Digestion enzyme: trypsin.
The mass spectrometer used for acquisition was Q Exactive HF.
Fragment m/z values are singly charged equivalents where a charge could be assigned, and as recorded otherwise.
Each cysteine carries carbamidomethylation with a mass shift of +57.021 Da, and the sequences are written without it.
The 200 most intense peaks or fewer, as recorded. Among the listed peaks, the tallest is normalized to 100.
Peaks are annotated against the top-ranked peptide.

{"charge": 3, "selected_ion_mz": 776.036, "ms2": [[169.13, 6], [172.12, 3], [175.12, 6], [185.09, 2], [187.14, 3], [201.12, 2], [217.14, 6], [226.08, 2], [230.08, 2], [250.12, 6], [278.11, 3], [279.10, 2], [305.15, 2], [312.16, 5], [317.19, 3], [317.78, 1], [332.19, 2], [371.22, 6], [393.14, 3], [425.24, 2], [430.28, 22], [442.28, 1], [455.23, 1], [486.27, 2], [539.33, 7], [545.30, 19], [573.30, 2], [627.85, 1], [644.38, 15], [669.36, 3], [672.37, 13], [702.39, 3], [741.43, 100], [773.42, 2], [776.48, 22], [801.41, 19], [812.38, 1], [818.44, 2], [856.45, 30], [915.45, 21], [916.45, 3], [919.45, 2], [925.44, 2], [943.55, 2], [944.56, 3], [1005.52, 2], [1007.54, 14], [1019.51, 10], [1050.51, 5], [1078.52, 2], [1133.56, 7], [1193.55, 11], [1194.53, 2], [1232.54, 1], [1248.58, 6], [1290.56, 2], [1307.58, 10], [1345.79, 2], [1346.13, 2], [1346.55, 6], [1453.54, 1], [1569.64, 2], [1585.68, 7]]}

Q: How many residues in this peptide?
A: It has 20 residues.

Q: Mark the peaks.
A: 741.43 = y(7), 856.45 = y(8), 430.28 = y(4), 915.45 = b(8), 801.41 = b(7), 545.30 = y(5), 644.38 = y(6), 672.37 = b(6), 1193.55 = b(10), 1307.58 = b(11), 1019.51 = y(9), 1133.56 = y(10), 1585.68 = b(13), 175.12 = y(1), 371.22 = y(7)++, 1248.58 = y(11), 250.12 = int(NY-CO), 312.16 = int(DPV), 278.11 = int(NY), 317.19 = y(3), 187.14 = a(2), 393.14 = int(NYD), 1078.52 = b(9), 1290.56 = b(11)-NH3, 279.10 = int(YD), 573.30 = b(5), 773.42 = a(7), 230.08 = int(DN), 425.24 = int(PVDL), 486.27 = b(4)

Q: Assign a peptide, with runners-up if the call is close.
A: TLRDSVENYDNYDPVDLAAR
Reliability: 0.99
Other possibilities: -